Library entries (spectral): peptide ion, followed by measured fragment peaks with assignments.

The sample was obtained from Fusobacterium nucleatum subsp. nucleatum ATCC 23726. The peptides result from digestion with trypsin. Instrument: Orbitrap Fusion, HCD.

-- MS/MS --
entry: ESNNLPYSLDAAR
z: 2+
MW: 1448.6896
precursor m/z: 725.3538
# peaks
#1 129.102:654
#2 136.076:690 (imm Y)
#3 171.077:279
#4 171.149:1128
#5 173.452:365
#6 175.119:1572 (y1)
#7 184.072:315 (internal-SN-H2O)
#8 187.144:706
#9 199.072:511 (b2-H2O)
#10 199.108:278
#11 199.145:257
#12 201.124:642 (internal-SL)
#13 202.083:413 (internal-SN)
#14 207.113:1616
#15 212.067:274
#16 215.140:304
#17 227.103:401
#18 229.094:779 (internal-NN)
#19 229.119:654 (internal-LD)
#20 233.129:346 (internal-PY-CO)
#21 235.108:612
#22 235.120:750
#23 258.092:295
#24 261.124:284 (internal-PY)
#25 272.172:384
#26 295.105:417
#27 312.179:379
#28 313.115:569 (b3-H2O)
#29 317.194:1990 (y3)
#30 331.126:285 (b3)
#31 348.156:392 (internal-PYS)
#32 364.126:421
#33 382.137:1074
#34 399.163:352
#35 400.147:270
#36 408.225:264
#37 410.132:828
#38 413.214:259
#39 426.222:657
#40 427.158:761 (b4-H2O)
#41 428.142:425 (b4-NH3)
#42 430.242:1799
#43 432.221:340 (y4)
#44 445.169:573 (b4)
#45 478.194:466
#46 495.221:319
#47 513.232:281
#48 540.243:666 (b5-H2O)
#49 558.255:363 (b5)
#50 558.338:484
#51 573.776:290
#52 632.338:995 (y6)
#53 671.423:546
#54 775.376:431
#55 795.403:828 (y7)
#56 820.857:257
#57 873.483:342
#58 874.451:356 (y8-H2O)
#59 875.433:399 (y8-NH3)
#60 892.455:10000 (y8)
#61 1005.540:585 (y9)
#62 1119.577:325 (y10)
#63 1217.628:288
#64 1289.598:326
Confidence: almost certain

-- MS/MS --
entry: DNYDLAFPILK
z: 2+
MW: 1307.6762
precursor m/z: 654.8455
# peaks
#1 120.081:6880 (imm F)
#2 129.066:669
#3 129.102:2401 (y1-H2O)
#4 130.050:1277
#5 130.086:1035 (y1-NH3)
#6 133.086:1707
#7 136.076:4963 (imm Y)
#8 143.045:668
#9 147.113:2484 (y1)
#10 173.452:1567
#11 183.149:2404
#12 185.056:2590
#13 195.040:1194
#14 201.124:930
#15 202.083:1781 (a2)
#16 203.067:3457
#17 211.144:3513
#18 212.067:1737 (b2-H2O)
#19 213.051:1993 (b2-NH3)
#20 217.134:2269
#21 219.150:9131
#22 221.077:3579
#23 226.155:1053
#24 229.119:1815
#25 230.078:6812 (b2)
#26 233.165:1075
#27 242.187:657 (y2-H2O)
#28 243.134:702
#29 244.093:1283
#30 244.166:7456
#31 245.129:3792
#32 247.145:6069
#33 258.109:809
#34 260.140:894
#35 260.197:4075 (y2)
#36 261.160:658
#37 279.098:840
#38 300.156:1549 (internal-DLA)
#39 316.167:1105 (internal-AFP)
#40 324.229:1979 (internal-PIL)
#41 330.109:993
#42 334.162:692
#43 348.120:2786
#44 357.178:893
#45 358.213:2097 (internal-FPI)
#46 371.193:1273
#47 376.115:877 (b3-NH3)
#48 393.141:651 (b3)
#49 419.157:693
#50 429.251:942 (internal-LAFP)
#51 470.335:10000 (y4)
#52 473.240:905
#53 490.232:728
#54 491.142:1046 (b4-NH3)
#55 588.268:676
#56 617.403:2852 (y5)
#57 688.441:2510 (y6)
#58 702.332:695
#59 703.295:2197
#60 704.298:2445
#61 801.525:1956 (y7)
#62 916.552:1705 (y8)
#63 946.453:1163
#64 947.457:2749
Confidence: almost certain

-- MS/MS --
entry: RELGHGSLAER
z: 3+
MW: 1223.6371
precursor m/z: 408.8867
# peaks
#1 111.075:511
#2 112.087:1005 (imm R-NH3)
#3 116.071:486
#4 129.102:1299
#5 141.102:659
#6 147.113:612
#7 157.097:1575
#8 157.109:549 (y1-H2O)
#9 157.134:934 (internal-LA-CO)
#10 158.093:913 (y1-NH3)
#11 167.093:768 (internal-GH-CO)
#12 169.097:611
#13 173.092:433 (internal-AE-CO)
#14 173.129:466 (internal-SL-CO)
#15 175.119:5142 (y1)
#16 185.092:852
#17 185.129:457 (internal-LA)
#18 195.088:525 (internal-GH)
#19 201.087:786 (internal-AE)
#20 201.124:416 (internal-SL)
#21 226.119:472
#22 227.103:564
#23 240.135:837 (internal-GSL-H2O)
#24 241.130:930
#25 244.166:443
#26 256.129:470
#27 258.145:457 (internal-GSL)
#28 269.125:1406 (b2-NH3)
#29 274.651:704
#30 283.164:5410
#31 286.151:1390 (b2)
#32 287.135:765 (y2-NH3)
#33 297.162:2776 (b5++)
#34 304.162:441 (y2)
#35 311.675:393
#36 325.673:1311 (b6++)
#37 346.186:531
#38 355.191:389
#39 358.173:919 (y3-NH3)
#40 360.184:1249 (b7-H2O++)
#41 369.189:1261 (b7++)
#42 371.240:977 (a3)
#43 375.199:1934 (y3)
#44 377.738:845
#45 385.202:421 (y7++)
#46 396.194:497
#47 399.236:1219 (b3)
#48 419.719:487
#49 428.231:606
#50 428.262:2913 (a4)
#51 439.231:741 (b4-NH3)
#52 456.257:10000 (b4)
#53 484.774:1487
#54 488.283:1428 (y4)
#55 520.292:1865
#56 520.793:2395
#57 539.305:925
#58 565.321:453
#59 575.316:2072 (y5)
#60 614.326:715 (y6-H2O)
#61 615.317:378
#62 632.337:5576 (y6)
#63 710.370:892
#64 838.430:416
Confidence: almost certain

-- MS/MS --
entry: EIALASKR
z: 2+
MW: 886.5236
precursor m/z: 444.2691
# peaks
#1 102.055:1159 (a1)
#2 110.071:419
#3 120.081:598
#4 129.066:1103
#5 129.102:3374
#6 130.087:556
#7 147.113:891
#8 157.134:3301 (internal-IA-CO)
#9 158.093:450 (y1-NH3)
#10 170.118:643
#11 175.119:4976 (y1)
#12 183.113:1594
#13 185.129:1519 (internal-IA)
#14 186.124:1316
#15 197.129:3186
#16 199.181:2272
#17 201.124:945
#18 203.103:241
#19 213.088:274
#20 215.139:10000 (a2)
#21 216.134:659 (internal-SK)
#22 225.124:837 (b2-H2O)
#23 227.176:489
#24 231.098:1098
#25 231.146:464 (y4++)
#26 243.134:1522 (b2)
#27 256.166:333 (internal-ALA)
#28 268.166:296
#29 275.209:431
#30 278.628:737
#31 285.135:377
#32 285.193:399
#33 286.188:758 (y2-NH3)
#34 287.688:840 (y5++)
#35 288.204:385
#36 296.161:847 (b3-H2O)
#37 303.215:573 (y2)
#38 304.162:1055
#39 314.172:567 (b3)
#40 323.207:509 (y6++)
#41 332.230:928
#42 373.220:792 (y3-NH3)
#43 390.247:2686 (y3)
#44 402.247:429
#45 416.299:330
#46 419.190:292
#47 431.298:1062
#48 461.284:8052 (y4)
#49 531.290:468
#50 556.248:335
#51 557.342:350 (y5-NH3)
#52 560.341:337
#53 574.368:4351 (y5)
#54 602.363:254
#55 627.395:256 (y6-H2O)
#56 628.379:784 (y6-NH3)
#57 630.431:280
#58 642.321:372
#59 645.405:9502 (y6)
#60 660.332:767
#61 661.389:1823
#62 701.432:395
#63 703.317:497
#64 774.473:611
Confidence: almost certain

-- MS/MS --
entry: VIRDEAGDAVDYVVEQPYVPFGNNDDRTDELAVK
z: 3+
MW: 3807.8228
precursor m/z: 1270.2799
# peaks
#1 173.451:4250
#2 175.119:775
#3 201.123:900 (internal-VE-CO)
#4 229.118:1592 (internal-VE)
#5 233.129:2739 (internal-PY-CO)
#6 235.144:1270 (internal-YV-CO)
#7 243.134:875 (internal-EL)
#8 246.181:1796 (y2)
#9 251.103:789 (internal-DY-CO)
#10 258.108:894 (internal-EQ)
#11 261.124:4626 (internal-PY)
#12 263.139:776 (internal-YV)
#13 279.098:950 (internal-DY)
#14 317.219:1340 (y3)
#15 332.196:758
#16 342.203:1401
#17 357.177:1234 (internal-VEQ)
#18 360.192:2242 (internal-PYV)
#19 378.166:1516 (internal-VDY)
#20 430.304:1045 (y4)
#21 464.231:1118 (b9++)
#22 484.290:1204 (b4)
#23 513.765:881 (b10++)
#24 559.346:1080 (y5)
#25 571.279:5269 (b11++)
#26 613.329:867 (b5)
#27 631.258:751
#28 638.813:1201
#29 645.803:770
#30 652.811:3298 (b12++)
#31 702.345:1598 (b13++)
#32 723.321:871
#33 845.906:3584 (y15++)
#34 846.408:4338 (y15++ isotope)
#35 856.418:5659 (b8)
#36 877.453:1661
#37 927.453:2939 (b9)
#38 931.520:1469 (y8)
#39 958.005:829
#40 1025.493:1478 (y18++)
#41 1026.517:3586 (b10)
#42 1046.550:1338 (y9)
#43 1057.540:1144
#44 1065.514:1517
#45 1086.493:839
#46 1132.467:1235
#47 1141.549:10000 (b11)
#48 1228.645:1121
#49 1304.614:4480 (b12)
#50 1357.621:947
#51 1375.688:997 (a13)
#52 1403.683:3416 (b13)
#53 1404.685:3594 (b13 isotope)
#54 1411.766:829
#55 1445.641:950
#56 1446.659:1240
#57 1502.748:1396 (b14)
#58 1631.792:1947 (b15)
#59 1672.786:797 (y15-H2O)
#60 1673.785:1505 (y15-NH3)
#61 1690.802:6558 (y15)
#62 1759.856:1670 (b16)
#63 1760.854:2111 (b16 isotope)
#64 1896.955:2935
Confidence: almost certain